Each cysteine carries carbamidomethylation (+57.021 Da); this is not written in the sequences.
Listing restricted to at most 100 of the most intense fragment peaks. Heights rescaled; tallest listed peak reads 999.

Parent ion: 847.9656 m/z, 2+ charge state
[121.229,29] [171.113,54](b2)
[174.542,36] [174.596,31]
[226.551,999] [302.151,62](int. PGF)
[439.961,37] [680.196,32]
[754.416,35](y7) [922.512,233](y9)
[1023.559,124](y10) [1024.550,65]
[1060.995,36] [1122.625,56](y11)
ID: AVTPGFVTPAPGSPQLR - 0.90
Theoretical neutral mass: 1693.9152 Da
Explained intensity: 31%
Neutral mass: 1693.917 Da
Order not shown by the fragments: A1-V2, T3-F6, P9-A10, P11-R17

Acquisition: The sample derives from Fomitopsis pinicola. Digestion: trypsin. The mass spectrometer was Orbitrap Exploris 480.